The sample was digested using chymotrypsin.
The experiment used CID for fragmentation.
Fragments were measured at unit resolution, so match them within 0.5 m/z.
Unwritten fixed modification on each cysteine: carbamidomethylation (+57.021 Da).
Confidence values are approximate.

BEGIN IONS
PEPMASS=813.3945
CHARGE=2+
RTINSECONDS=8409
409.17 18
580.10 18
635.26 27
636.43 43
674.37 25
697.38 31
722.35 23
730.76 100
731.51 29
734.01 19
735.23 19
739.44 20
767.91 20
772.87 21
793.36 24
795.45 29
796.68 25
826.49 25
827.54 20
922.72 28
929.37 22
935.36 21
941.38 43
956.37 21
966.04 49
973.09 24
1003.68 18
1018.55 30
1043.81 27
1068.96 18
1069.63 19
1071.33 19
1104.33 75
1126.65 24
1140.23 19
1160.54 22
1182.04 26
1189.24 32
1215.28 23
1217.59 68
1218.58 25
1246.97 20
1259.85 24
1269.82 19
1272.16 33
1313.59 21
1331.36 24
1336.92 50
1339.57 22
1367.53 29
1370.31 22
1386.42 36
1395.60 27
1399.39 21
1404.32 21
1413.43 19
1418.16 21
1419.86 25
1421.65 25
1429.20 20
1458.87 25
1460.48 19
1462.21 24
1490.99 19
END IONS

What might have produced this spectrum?
NLERAIEDYINEF (very strong)

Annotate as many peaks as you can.
b12^2 730.76; b9 1104.33; b10 1217.59; b8 941.38; b6 697.38; y10^2 635.26; b10 13C 1218.58; b7 826.49; y7 929.37; b11-18 1313.59; y10 1269.82; y3 409.17

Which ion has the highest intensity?
Peak at m/z 730.76, assigned b12^2: the first 12 residues (NLERAIEDYINE), charge 2+.